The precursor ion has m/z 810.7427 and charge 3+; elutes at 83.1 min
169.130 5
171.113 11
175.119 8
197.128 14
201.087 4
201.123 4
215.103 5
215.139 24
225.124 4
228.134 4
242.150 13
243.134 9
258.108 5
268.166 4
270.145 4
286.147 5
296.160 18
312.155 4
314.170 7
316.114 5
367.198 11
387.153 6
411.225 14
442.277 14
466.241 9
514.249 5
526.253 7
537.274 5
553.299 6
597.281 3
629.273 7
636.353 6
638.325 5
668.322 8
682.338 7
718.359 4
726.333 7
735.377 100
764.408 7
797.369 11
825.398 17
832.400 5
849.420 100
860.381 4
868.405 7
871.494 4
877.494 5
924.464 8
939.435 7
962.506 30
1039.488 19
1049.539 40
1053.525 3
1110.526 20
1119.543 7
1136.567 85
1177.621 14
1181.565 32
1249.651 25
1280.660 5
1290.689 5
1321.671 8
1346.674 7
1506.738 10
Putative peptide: EIAAEDPVVDAAISSINPTAYQR, very high
Mods: none | Molecular formula: C105H168N28O38 | Theoretical neutral mass: 2429.2074 Da | Precursor mass error: -0.5 ppm | Cleavages seen: 19 of 22 | Residues whose order the peaks leave open: E1-I2, A4-E5, Y21-Q22
Peak labels: 735.377 = y6 | 849.420 = y7 | 1136.567 = y10 | 1049.539 = y9 | 1181.565 = b12 | 962.506 = y8 | 1249.651 = y11 | 215.139 = a2 | 1110.526 = b11 | 1039.488 = b10 | 296.160 = b3-H2O | 825.398 = b8 | 411.225 = internal DPVV | 197.128 = internal PV | 367.198 = b4-H2O | 1506.738 = y14 | 466.241 = y3 | 243.134 = b2 | 175.119 = y1 | 924.464 = b9 | 314.170 = b3 | 1119.543 = y10-NH3 | 726.333 = b7 | 629.273 = b6 | 553.299 = internal PVVDAA | 387.153 = internal AAED | 514.249 = b5 | 638.325 = y5 | 832.400 = y7-NH3 | 316.114 = internal AED | 537.274 = y4 | 286.147 = y2-NH3 | 258.108 = internal DAA | 215.103 = internal VD | 201.123 = internal IS | 225.124 = b2-H2O | 270.145 = internal PTA | 718.359 = y6-NH3 | 201.087 = internal AE | 312.155 = internal DPV | 228.134 = internal IN
Probable second peptide in the scan: AVALGASYGGYMINWIQGHPLGR, charge 3, m/z 811.08; its peaks: 171.113 = b2 | 242.150 = b3 | 442.277 = y4 | 636.353 = y6 | 877.494 = y8 | 1177.621 = y10

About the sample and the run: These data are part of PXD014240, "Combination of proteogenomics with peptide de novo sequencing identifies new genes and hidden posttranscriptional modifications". Organism of origin: Sordaria macrospora. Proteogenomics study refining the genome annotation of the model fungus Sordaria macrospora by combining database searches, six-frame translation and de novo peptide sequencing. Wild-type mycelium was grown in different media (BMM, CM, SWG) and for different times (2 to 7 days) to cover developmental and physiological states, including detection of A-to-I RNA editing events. Peptides were produced with trypsin as the protease.